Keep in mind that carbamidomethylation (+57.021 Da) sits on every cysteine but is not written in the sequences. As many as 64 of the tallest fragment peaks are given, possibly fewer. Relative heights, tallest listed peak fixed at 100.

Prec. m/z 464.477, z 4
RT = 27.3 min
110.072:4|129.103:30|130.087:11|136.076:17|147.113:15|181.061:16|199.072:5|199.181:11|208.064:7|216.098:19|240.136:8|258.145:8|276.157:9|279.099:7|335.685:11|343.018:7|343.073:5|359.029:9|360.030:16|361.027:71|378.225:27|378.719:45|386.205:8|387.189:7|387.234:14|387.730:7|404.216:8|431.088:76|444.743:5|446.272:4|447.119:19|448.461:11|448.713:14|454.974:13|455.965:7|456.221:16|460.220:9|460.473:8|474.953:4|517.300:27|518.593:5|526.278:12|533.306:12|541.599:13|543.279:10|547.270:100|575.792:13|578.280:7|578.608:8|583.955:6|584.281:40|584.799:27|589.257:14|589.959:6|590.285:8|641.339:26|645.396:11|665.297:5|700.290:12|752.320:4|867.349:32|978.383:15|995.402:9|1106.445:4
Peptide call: SQSDRTEYN[Deamidated]QKLQEK, probability 80%; or SQSDRTEYNQ[Deamidated]KLQEK, probability 20%
The peaks do not settle the modification site.
From protein: Rho guanine nucleotide exchange factor 38 (ARHGEF38, Q9NXL2)
Location: 53-67
Species: Homo sapiens
Precursor neutral mass: 1853.879 Da
Labelled peaks for the first candidate: y1-H2O at 129.103, y1-NH3 at 130.087, Y immonium at 136.076, y1 at 147.113, b2-NH3 at 199.072, b2 at 216.098, y2-H2O at 258.145, y2 at 276.157, y6-H2O 2+ at 378.225, y6-NH3 2+ at 378.719, y3-H2O at 386.205, y3-NH3 at 387.189, y6 2+ at 387.234, y3 at 404.216, y7 2+ at 444.743, parent-NH3 4+ at 460.220, parent-NH3 4+ M+1 at 460.473, y4 at 517.300, y8 2+ at 526.278, y13 3+ at 547.270, y14 3+ at 589.959, y5 at 645.396

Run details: The sample originates from Homo sapiens. The proteins had been digested by trypsin. Fragmentation type: HCD.